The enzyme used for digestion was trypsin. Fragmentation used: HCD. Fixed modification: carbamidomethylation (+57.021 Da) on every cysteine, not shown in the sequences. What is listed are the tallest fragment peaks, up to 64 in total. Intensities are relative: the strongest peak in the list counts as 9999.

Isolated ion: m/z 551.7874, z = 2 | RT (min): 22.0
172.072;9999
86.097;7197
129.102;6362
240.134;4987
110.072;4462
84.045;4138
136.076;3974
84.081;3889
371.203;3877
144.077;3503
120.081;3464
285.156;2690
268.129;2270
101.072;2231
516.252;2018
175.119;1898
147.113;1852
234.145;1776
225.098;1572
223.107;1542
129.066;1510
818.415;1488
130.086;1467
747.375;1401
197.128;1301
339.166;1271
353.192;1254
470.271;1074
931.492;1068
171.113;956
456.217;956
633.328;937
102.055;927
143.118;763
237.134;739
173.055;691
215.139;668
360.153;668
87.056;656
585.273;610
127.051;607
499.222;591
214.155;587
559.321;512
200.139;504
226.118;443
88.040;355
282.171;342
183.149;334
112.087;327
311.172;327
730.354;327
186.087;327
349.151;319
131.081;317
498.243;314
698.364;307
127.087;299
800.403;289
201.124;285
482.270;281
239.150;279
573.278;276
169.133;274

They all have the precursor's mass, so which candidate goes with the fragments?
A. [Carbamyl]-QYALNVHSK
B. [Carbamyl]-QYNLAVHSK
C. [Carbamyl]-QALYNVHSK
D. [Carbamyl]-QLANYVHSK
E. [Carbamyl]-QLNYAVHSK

Select D ([Carbamyl]-QLANYVHSK).

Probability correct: 0.99
Annotation:
- 84.045: Imm-Q-NH3
- 84.081: Imm-K-NH3
- 86.097: Imm-L/I
- 87.056: Imm-N
- 101.072: Imm-Q
- 110.072: Imm-H
- 129.102: y1-H2O
- 130.086: y1-NH3
- 136.076: Imm-Y
- 144.077: a1
- 147.113: y1
- 172.072: b1
- 186.087: AN internal
- 225.098: HS internal
- 234.145: y2
- 237.134: VH internal
- 268.129: b2-NH3
- 285.156: b2
- 339.166: b3-NH3
- 349.151: ANY internal
- 353.192: y3-H2O
- 371.203: y3
- 470.271: y4
- 633.328: y5
- 730.354: y6-NH3
- 747.375: y6
- 800.403: y7-H2O
- 818.415: y7
- 931.492: y8